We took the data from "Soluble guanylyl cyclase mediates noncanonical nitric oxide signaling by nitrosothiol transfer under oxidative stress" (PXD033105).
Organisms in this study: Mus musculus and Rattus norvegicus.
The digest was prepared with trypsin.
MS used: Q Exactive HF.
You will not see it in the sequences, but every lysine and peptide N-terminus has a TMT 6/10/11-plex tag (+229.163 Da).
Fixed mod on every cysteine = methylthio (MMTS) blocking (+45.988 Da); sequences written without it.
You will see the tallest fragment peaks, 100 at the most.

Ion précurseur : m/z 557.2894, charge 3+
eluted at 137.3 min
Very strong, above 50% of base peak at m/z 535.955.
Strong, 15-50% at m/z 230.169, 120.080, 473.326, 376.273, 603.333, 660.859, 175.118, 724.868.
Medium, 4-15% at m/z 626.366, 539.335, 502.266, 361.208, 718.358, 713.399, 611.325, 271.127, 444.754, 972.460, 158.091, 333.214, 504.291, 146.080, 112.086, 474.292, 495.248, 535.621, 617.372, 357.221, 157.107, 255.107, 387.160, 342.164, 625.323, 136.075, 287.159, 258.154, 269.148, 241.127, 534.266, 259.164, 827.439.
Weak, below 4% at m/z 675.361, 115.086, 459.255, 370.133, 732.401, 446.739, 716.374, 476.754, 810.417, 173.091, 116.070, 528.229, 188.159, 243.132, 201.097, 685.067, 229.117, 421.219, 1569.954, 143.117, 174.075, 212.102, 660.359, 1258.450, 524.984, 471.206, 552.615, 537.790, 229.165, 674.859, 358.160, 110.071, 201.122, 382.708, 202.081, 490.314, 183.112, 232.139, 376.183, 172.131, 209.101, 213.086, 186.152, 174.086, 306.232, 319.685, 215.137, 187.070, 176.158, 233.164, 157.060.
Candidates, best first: {"MLEDRDLFVM(ox)R": "99%"}
Formula: C69[13C]4H121N18[15N]O21S2; Mass error: -4.0 ppm; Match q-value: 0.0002; Residues the ladder does not order: R5-D6, L7-F8
Peak labels:
112.086 → imm R-NH3
120.080 → imm F
157.107 → y1-H2O
158.091 → y1-NH3
175.118 → y1
230.169 → cleaved tag
258.154 → y2-CH4SO
333.214 → a1
357.221 → y3-CH4SO
358.160 → int(LED)
361.208 → b1
376.183 → int(DLF)
387.160 → int(DRD)
421.219 → y3
444.754 → y7-CH4SO(2+)
474.292 → b2
476.754 → y7(2+)
495.248 → b6(2+)
502.266 → y8-CH4SO(2+)
504.291 → y4-CH4SO
534.266 → y8(2+)
535.955 → precursor-CH4SO(3+)
603.333 → b3
617.372 → y5-CH4SO
625.323 → b8(2+)
674.859 → b9(2+)
718.358 → b4
732.401 → y6-CH4SO
972.460 → b6-NH3